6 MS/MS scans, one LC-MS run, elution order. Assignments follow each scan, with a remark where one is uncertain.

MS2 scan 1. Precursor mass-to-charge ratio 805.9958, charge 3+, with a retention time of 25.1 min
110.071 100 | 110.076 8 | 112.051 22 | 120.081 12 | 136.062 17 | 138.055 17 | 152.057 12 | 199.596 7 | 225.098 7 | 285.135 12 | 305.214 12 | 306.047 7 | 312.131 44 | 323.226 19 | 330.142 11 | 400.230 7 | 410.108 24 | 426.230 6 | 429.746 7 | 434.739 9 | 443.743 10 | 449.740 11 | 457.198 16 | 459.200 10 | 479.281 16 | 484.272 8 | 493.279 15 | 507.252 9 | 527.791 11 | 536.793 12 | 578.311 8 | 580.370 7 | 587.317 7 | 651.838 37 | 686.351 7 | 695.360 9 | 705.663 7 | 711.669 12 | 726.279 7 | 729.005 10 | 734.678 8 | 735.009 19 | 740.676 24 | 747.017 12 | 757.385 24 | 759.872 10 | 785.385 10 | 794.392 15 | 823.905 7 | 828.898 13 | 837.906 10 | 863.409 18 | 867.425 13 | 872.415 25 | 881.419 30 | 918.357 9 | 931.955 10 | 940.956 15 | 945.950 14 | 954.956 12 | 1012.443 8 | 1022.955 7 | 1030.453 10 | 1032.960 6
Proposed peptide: [TMTpro]-RGGHSSVSTESES[Phospho]SSFHS[Phospho]S (confidence 0.55) / [TMTpro]-RGGHSSVSTESESS[Phospho]SFHS[Phospho]S (confidence 0.20) / [TMTpro]-RGGHSSVSTES[Phospho]ESSSFHS[Phospho]S (confidence 0.05) / [TMTpro]-RGGHSSVSTESES[Phospho]SSFHSS[Phospho] (confidence 0.05)
Source protein: C-X-C chemokine receptor type 4 (CXCR4, P61073)
Position in protein: 334-352
Fragment assignments (best match):
* 110.07 = imm(H)
* 120.08 = imm(F)
* 225.10 = internal-HS
* 285.14 = internal-FH
* 305.21 = whole tag
* 312.13 = y3-H3PO4
* 400.23 = b5++
* 410.11 = y3
* 434.74 = b6-H2O++
* 443.74 = b6++
* 459.20 = y4-H3PO4
* 484.27 = b7-H2O++
* 493.28 = b7++
* 527.79 = b8-H2O++
* 536.79 = b8++
* 578.31 = b9-H2O++
* 587.32 = b9++
* 651.84 = b10++
* 686.35 = b11-H2O++
* 695.36 = b11++
* 759.87 = b12++
* 794.39 = b13-H3PO4++
* 837.91 = b14-H3PO4++
* 881.42 = b15-H3PO4++
* 954.96 = b16-H3PO4++

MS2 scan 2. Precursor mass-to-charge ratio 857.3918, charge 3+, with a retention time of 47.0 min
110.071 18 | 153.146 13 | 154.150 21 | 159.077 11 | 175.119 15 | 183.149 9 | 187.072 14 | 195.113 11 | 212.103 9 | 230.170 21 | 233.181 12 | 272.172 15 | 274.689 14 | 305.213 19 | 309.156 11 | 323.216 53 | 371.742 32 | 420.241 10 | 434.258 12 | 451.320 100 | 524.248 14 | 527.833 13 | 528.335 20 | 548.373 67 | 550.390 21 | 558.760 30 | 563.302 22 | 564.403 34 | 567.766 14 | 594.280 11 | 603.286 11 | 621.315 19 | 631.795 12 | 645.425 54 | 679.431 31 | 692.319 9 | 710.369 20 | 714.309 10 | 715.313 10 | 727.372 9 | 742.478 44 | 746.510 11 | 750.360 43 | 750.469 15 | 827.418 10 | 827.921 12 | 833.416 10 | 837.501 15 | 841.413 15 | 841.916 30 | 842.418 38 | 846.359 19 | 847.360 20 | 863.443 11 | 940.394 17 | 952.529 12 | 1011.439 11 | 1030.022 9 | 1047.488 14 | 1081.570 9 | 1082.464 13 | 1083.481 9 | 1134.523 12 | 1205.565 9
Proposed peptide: [TMTpro]-DSNELS[Phospho]DSAGEEDSADLK[TMTpro] (confidence 0.95)
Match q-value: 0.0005
Source protein: ATPase MORC2 (MORC2, Q9Y6X9)
Position in protein: 772-789
Fragment assignments:
* 305.21 = whole tag
* 420.24 = b1
* 451.32 = y1
* 564.40 = y2
* 621.32 = b3
* 679.43 = y3
* 750.36 = b4
* 750.47 = y4
* 837.50 = y5
* 863.44 = b5
* 952.53 = y6
* 1047.49 = b7-H3PO4
* 1081.57 = y7
* 1134.52 = b8-H3PO4
* 1205.57 = b9-H3PO4

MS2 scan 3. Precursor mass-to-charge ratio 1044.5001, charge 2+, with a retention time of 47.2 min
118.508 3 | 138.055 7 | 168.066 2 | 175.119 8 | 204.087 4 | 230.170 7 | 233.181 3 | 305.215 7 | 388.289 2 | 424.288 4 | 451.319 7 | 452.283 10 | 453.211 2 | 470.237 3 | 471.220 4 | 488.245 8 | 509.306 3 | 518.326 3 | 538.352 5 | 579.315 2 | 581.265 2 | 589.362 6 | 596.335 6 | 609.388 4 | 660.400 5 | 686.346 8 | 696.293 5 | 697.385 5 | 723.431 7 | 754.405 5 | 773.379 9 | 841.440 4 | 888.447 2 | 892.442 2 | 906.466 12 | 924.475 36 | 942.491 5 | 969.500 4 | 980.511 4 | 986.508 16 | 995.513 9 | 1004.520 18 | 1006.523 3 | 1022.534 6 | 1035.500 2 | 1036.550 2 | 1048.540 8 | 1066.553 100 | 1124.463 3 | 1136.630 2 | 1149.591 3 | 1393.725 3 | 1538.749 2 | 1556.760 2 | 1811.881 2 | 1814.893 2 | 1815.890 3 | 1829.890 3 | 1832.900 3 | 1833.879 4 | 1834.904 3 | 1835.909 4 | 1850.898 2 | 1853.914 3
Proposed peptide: [TMTpro]-FGSTGST[Phospho]PPVSPTPSER (confidence 0.99)
Source protein: Myocardin-related transcription factor A (MRTFA, Q969V6)
Position in protein: 444-460
Fragment assignments:
* 175.12 = y1
* 305.22 = whole tag
* 424.29 = a1
* 452.28 = b1
* 470.24 = y4-H2O
* 471.22 = y4-NH3
* 488.25 = y4
* 509.31 = b2
* 579.32 = internal-PPVSPT
* 596.34 = b3
* 686.35 = y6
* 697.39 = b4
* 754.41 = b5
* 773.38 = y7
* 841.44 = b6
* 924.48 = b7-H3PO4
* 969.50 = y9
* 995.51 = precursor-H3PO4++
* 1035.50 = precursor-H2O++
* 1048.54 = y10-H2O
* 1066.55 = y10
* 1149.59 = y11-H3PO4
* 1538.75 = y16-H3PO4

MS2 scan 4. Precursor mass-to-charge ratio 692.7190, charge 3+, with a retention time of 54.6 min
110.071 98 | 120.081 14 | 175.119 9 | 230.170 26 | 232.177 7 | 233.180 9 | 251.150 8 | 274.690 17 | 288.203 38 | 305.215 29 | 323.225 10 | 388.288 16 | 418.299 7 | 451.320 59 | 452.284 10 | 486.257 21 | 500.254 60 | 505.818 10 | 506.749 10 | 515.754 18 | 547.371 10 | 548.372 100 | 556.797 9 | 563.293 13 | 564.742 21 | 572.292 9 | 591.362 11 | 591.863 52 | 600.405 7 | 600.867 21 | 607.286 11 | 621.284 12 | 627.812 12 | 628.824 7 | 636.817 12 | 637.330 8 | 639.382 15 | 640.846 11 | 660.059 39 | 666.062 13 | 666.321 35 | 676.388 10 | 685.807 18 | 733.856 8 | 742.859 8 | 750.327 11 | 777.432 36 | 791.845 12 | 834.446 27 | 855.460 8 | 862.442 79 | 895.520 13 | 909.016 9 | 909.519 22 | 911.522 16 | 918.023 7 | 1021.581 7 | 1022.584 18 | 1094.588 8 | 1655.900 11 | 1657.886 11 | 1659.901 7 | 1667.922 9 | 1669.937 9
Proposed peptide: [TMTpro]-FK[TMTpro]GS[Phospho]LSEGMK[TMTpro] (confidence 0.85)
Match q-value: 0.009
Source protein: Serine/threonine-protein kinase PRP4 homolog (PRP4K, Q13523)
Position in protein: 504-513
Fragment assignments:
* 120.08 = imm(F)
* 305.22 = whole tag
* 451.32 = y1
* 452.28 = b1
* 505.82 = b4-H3PO4++
* 639.38 = y3
* 660.06 = precursor-H3PO4+++
* 855.46 = y5
* 1094.59 = y8-H3PO4

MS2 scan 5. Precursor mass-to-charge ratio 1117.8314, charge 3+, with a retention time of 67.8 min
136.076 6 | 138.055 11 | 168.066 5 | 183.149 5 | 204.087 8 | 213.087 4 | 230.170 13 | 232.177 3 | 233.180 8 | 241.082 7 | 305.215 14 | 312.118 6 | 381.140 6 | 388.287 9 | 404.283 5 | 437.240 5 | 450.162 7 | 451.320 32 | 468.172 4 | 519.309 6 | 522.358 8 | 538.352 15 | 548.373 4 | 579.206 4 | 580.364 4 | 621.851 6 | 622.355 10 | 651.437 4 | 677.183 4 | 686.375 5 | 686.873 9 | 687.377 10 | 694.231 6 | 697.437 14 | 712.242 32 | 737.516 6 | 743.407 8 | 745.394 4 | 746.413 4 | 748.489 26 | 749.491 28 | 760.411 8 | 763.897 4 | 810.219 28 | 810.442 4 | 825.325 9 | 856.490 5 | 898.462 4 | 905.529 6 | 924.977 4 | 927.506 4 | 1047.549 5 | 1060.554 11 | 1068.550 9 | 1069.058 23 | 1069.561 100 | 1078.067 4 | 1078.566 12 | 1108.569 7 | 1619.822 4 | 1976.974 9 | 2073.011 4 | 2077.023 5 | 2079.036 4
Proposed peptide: [Acetyl]-S[Phospho]EAS[Phospho]SEDLVPPLEAGAAPYREEEEAAK[TMTpro] (confidence 0.30) / [Acetyl]-S[Phospho]EASS[Phospho]EDLVPPLEAGAAPYREEEEAAK[TMTpro] (confidence 0.25)
Fragment assignments (best match):
* 136.08 = imm(Y)
* 241.08 = b2-H3PO4
* 305.22 = whole tag
* 312.12 = b3-H3PO4
* 451.32 = y1
* 522.36 = y2
* 810.22 = b7-H3PO4
* 898.46 = y14++

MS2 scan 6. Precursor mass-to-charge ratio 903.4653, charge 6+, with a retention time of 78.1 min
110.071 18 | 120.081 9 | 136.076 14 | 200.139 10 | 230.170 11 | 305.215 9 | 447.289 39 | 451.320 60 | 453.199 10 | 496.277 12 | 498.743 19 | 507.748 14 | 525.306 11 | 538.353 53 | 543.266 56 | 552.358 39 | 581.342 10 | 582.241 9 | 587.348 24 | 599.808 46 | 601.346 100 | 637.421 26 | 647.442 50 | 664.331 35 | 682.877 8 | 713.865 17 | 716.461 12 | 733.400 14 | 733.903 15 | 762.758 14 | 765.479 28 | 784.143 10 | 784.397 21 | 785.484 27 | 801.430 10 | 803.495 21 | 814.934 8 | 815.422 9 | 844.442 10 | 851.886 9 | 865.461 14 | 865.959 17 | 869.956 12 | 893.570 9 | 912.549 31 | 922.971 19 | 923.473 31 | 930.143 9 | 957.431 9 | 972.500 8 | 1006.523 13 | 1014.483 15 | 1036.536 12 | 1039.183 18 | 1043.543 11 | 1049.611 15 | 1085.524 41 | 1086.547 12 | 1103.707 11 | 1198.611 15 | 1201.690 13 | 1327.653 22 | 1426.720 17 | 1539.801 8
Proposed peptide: [TMTpro]-SK[TMTpro]S[Phospho]PLPPEEEAK[TMTpro]DEEEDQTLVNLDTYTSDLHFQVSK[TMTpro] (confidence 0.80) / [TMTpro]-S[Phospho]K[TMTpro]SPLPPEEEAK[TMTpro]DEEEDQTLVNLDTYTSDLHFQVSK[TMTpro] (confidence 0.05)
Source protein: Heterogeneous nuclear ribonucleoprotein U-like protein 2 (HNRNPUL2, Q1KMD3)
Position in protein: 226-261
Fragment assignments (best match):
* 110.07 = imm(H)
* 120.08 = imm(F)
* 136.08 = imm(Y)
* 305.22 = whole tag
* 447.29 = b3-H3PO4++
* 451.32 = y1
* 453.20 = internal-PPEE
* 496.28 = b3++
* 525.31 = y6++
* 538.35 = y2
* 552.36 = b5-H3PO4++
* 582.24 = internal-PPEEE
* 601.35 = b5++
* 637.42 = y3
* 682.88 = y9++
* 733.40 = y10++
* 733.90 = y10++ isotope
* 762.76 = b12+++
* 765.48 = y4
* 814.93 = y11++
* 865.46 = y12++
* 865.96 = y12++ isotope
* 893.57 = b3-H3PO4
* 912.55 = y5
* 922.97 = y13++
* 923.47 = y13++ isotope
* 930.14 = b16+++
* 1036.54 = y15++
* 1049.61 = y6
* 1103.71 = b5-H3PO4
* 1201.69 = b5

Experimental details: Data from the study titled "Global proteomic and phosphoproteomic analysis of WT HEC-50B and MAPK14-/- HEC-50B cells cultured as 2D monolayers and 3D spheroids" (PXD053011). Material from Homo sapiens was analysed. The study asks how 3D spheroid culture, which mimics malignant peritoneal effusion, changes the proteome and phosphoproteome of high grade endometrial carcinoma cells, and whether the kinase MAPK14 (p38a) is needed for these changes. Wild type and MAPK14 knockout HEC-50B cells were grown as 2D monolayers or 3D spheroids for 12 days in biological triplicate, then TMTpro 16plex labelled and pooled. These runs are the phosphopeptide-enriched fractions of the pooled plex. Conditions of this sample: strain: HEC-50B; material: cells; time: 12 days culture; extract: phosphopeptides (Fe-NTA enrichment); mixed conditions: wild type and MAPK14 knockout, 2D monolayer and 3D spheroid; fraction: 2. The peptides come from proteins digested with trypsin. Instrument: Orbitrap Exploris 480; fragmentation: HCD.